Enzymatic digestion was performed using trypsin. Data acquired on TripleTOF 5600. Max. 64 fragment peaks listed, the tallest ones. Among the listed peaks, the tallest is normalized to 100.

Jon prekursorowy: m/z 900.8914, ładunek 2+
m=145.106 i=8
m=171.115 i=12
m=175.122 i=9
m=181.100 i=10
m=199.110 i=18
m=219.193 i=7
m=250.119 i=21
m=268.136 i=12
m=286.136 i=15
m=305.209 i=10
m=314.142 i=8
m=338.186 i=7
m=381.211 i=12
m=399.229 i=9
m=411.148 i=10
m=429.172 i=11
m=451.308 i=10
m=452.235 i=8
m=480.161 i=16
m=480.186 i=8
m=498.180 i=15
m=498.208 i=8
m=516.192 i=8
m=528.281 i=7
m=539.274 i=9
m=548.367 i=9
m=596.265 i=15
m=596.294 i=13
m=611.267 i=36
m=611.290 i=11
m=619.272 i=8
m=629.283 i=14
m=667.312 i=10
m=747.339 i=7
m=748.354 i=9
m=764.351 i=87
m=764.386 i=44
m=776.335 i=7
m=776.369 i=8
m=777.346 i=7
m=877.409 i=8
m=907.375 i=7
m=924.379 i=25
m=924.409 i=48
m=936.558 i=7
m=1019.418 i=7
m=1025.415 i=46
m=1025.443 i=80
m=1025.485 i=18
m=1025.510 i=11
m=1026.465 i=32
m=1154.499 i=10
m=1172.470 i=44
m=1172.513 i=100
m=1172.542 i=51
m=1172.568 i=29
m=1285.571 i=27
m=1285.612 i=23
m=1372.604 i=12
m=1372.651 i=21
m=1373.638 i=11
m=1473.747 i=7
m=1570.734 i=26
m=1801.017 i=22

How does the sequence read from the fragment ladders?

Precursor m/z 900.8914, charge 2+, neutral mass 1799.768 Da.

The y ladder begins at 19.018 (water plus a proton) and is read from the C-terminus:
y1 175.122: +156.104 = R
y2 338.186: +163.064 = Y
y3 452.235: +114.049 = N
y4 539.274: +87.039 = S
y? 764.386: +225.112 = a gap (could be P + Q, in either order)
y? 924.409: +160.023 = C(+57.02)
y? 1025.443: +101.034 = T
y? 1172.513: +147.070 = F
y? 1285.612: +113.099 = L/I
y? 1372.651: +87.039 = S
y? 1570.734: +198.083 = a gap (could be P + T, in either order)
Beyond the last y ion, up to the whole peptide (MH+): 230.04 = perhaps D + D

The b ions, taken from the N-terminus, build up from a proton (1.007):
b? 429.172: +428.165 = a gap of unknown composition
b? 516.192: +87.020 = S
b? 629.283: +113.091 = L/I
b? 776.335: +147.052 = F

From these steps alone: [230.04 Da][198.083 Da]SLFTC(cam)[225.112 Da]SNYR. Any L could be I.

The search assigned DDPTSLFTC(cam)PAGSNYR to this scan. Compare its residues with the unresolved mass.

The gap of 230.04 is DD, calculated 230.054.
The gap of 198.083 is PT, calculated 198.100.
The gap of 225.112 is PAG, calculated 225.111.
Whole peptide: calculated 1799.778 Da, measured 1799.768.

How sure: 99%
Peak annotations:
y1 175.122
y2 338.186
y3 452.235
y4 539.274
y5 596.265
y6 667.312
y7 764.386
y8 924.409
y9 1025.443
y10 1172.513
y11 1285.612
y12 1372.651
y13 1473.747
y14 1570.734
b4 429.172
b5 516.192
b6 629.283
b7 776.335
b8 877.409
y7-NH3 747.339
y8-NH3 907.375
y10-H2O 1154.499
y14-NH3(2+) 777.346
b4-H2O 411.148
b5-H2O 498.180
b6-H2O 611.267
b9-H2O 1019.418
a7 748.354
internal PT-CO 171.115
internal PT-H2O 181.100
internal PT 199.110
internal DPT 314.142
internal PTSL 399.229
y12 13C 1373.638